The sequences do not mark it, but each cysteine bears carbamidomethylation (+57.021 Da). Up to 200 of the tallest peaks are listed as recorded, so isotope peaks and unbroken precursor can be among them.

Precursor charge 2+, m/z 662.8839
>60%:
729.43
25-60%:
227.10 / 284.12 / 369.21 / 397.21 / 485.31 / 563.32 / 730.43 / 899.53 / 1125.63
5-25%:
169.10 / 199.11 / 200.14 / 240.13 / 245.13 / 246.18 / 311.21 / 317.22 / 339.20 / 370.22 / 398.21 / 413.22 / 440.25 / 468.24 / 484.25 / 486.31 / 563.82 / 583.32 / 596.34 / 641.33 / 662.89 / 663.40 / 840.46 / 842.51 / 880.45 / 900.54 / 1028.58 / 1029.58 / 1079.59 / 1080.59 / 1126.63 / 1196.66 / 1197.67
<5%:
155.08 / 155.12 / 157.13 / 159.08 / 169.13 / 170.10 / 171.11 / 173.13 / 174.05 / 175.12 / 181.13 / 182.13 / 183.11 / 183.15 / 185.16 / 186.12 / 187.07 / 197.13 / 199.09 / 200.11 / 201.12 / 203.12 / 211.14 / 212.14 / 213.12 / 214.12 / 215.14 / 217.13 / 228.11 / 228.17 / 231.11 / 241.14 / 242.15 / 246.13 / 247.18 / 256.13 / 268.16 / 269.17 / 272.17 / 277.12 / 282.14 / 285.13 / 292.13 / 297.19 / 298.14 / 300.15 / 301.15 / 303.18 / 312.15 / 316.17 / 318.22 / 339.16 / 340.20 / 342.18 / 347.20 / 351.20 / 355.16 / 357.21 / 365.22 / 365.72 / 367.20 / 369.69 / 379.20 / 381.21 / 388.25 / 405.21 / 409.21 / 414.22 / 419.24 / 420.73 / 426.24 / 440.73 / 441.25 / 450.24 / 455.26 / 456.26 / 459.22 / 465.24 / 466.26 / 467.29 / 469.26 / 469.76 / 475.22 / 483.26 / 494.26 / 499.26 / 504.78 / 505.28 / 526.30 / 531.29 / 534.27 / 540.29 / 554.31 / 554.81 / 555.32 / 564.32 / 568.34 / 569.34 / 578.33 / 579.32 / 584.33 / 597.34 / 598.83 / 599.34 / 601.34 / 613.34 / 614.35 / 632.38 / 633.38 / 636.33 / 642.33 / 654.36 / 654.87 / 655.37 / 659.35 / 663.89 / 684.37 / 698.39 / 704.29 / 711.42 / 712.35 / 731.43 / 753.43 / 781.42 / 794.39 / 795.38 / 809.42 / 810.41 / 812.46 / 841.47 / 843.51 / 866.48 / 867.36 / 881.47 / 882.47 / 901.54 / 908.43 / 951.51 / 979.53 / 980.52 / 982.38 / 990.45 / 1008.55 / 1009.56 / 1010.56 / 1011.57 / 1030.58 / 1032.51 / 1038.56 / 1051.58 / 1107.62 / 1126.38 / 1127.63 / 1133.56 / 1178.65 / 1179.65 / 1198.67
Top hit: KAPEGLPFPAAVK
ID confidence: very strong
Formula: C63H101N15O16; Monoisotopic mass: 1323.7551 Da; Explained intensity: 81%; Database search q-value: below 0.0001; Protein: Large ribosomal subunit protein uL3 (rplC, Q5LLU6); Residues: 211-223; Measured neutral mass: 1323.753 Da; Residues whose order the peaks leave open: none
Marked peaks: 246.18 y2 +VK, 317.22 y3 +A, 388.25 y4 +A, 485.31 y5 +P, 632.38 y6 +F, 729.43 y7 +P, 365.22 y7(2+), 842.51 y8 +L, 899.53 y9 +G, 1028.58 y10 +E, 1125.63 y11 +P, 563.32 y11(2+), 1196.66 y12 +A, 598.83 y12(2+), 200.14 b2 +KA, 297.19 b3 +P, 426.24 b4 +E, 483.26 b5 +G, 596.34 b6 +L, 347.20 b7(2+) +P, 840.46 b8 +F, 420.73 b8(2+), 469.26 b9(2+) +P, 1008.55 b10 +A, 504.78 b10(2+), 1079.59 b11 +A, 540.29 b11(2+), 1178.65 b12 +V, 228.17 y2-H2O, 1010.56 y10-H2O, 1107.62 y11-H2O, 554.31 y11-H2O(2+), 182.13 b2-H2O, 183.11 b2-NH3, 409.21 b4-NH3, 465.24 b5-H2O, 578.33 b6-H2O, 579.32 b6-NH3, 531.29 b11-H2O(2+), 455.26 a5, 568.34 a6, 812.46 a8, 654.36 p-NH3(2+), 662.89 p(2+), 159.08 internal EG-CO, 169.10 internal AP, 171.11 internal GL, 183.15 internal LP-CO, 187.07 internal EG, 199.11 internal PE-CO, 211.14 internal LP, 217.13 internal PF-CO, 227.10 internal PE, 240.13 internal PAA, 242.15 internal AAV, 245.13 internal PF, 268.16 internal GLP, 282.14 internal EGL-H2O, 284.12 internal PEG, 298.14 internal APE, 300.15 internal EGL, 316.17 internal FPA, 339.20 internal PAAV, 342.18 internal PFP, 355.16 internal APEG, 397.21 internal PEGL, 413.22 internal PFPA, 484.25 internal PFPAA, 494.26 internal PEGLP, 583.32 internal PFPAAV, 641.33 internal PEGLPF, 170.10 internal AP+i, 200.11 internal PE-CO+i, 228.11 internal PE+i, 241.14 internal PAA+i, 246.13 internal PF+i, 247.18 y2+i, 285.13 internal PEG+i, 318.22 y3+i, 340.20 internal PAAV+i, 365.72 y7(2+)+i, 398.21 internal PEGL+i, 414.22 internal PFPA+i, 469.76 b9(2+)+i, 486.31 y5+i, 505.28 b10(2+)+i, 554.81 y11-H2O(2+)+i, 563.82 y11(2+)+i, 564.32 y11(2+)+2i, 584.33 internal PFPAAV+i, 597.34 b6+i, 633.38 y6+i, 642.33 internal PEGLPF+i, 730.43 y7+i, 731.43 y7+2i, 841.47 b8+i, 843.51 y8+i, 900.54 y9+i, 901.54 y9+2i, 1009.56 b10+i, 1011.57 y10-H2O+i, 1029.58 y10+i, 1030.58 y10+2i, 1080.59 b11+i, 1126.63 y11+i, 1127.63 y11+2i, 1179.65 b12+i, 1197.67 y12+i, 1198.67 y12+2i

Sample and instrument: Organisms in this study: Alteromonas macleodii and Ruegeria pomeroyi DSS-3. Sample details: strain: DSS-3; material: cells; medium: acetate. The digestion used trypsin. Data acquired on Orbitrap Fusion.